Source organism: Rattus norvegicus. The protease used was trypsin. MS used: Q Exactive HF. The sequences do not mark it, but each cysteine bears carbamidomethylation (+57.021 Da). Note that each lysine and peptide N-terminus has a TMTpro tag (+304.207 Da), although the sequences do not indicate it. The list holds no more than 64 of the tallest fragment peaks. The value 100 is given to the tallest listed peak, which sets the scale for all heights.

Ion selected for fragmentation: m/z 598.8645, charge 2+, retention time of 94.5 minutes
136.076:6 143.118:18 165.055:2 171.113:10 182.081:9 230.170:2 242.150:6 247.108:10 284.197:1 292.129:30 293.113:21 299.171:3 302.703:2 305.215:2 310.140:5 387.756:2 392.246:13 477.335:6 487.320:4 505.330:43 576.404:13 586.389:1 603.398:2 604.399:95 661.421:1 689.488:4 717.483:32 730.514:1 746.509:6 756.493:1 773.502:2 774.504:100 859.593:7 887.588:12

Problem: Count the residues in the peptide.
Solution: Length: 8 residues.

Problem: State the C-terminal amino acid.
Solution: Y = tyrosine.

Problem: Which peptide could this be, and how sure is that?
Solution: SLVIGLQY - confident

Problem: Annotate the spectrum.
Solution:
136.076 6 imm(Y)
143.118 18 int. IG-28
165.055 2 unknown
171.113 10 int. IG
182.081 9 y1
230.170 2 unknown
242.150 6 int. LQ
247.108 10 unknown
284.197 1 int. IGL
292.129 30 y2-18
293.113 21 y2-17
299.171 3 int. GLQ
302.703 2 unknown
305.215 2 tag ion
310.140 5 y2
387.756 2 unknown
392.246 13 b1
477.335 6 a2
487.320 4 b2-18
505.330 43 b2
576.404 13 a3
586.389 1 b3-18
603.398 2 unknown
604.399 95 b3
661.421 1 unknown
689.488 4 a4
717.483 32 b4
730.514 1 unknown
746.509 6 a5
756.493 1 b5-18
773.502 2 unknown
774.504 100 b5
859.593 7 a6
887.588 12 b6

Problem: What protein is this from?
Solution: Synapsin-1 (Syn1, P09951), residues 200 to 207 (shared; other genes: 1).

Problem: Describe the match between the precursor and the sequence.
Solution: Calculation gives m/z 598.8641, hence an error of +0.6 ppm.

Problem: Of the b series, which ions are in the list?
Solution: b1, b2, b3, b4, b5 and b6.

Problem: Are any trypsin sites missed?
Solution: No site was missed.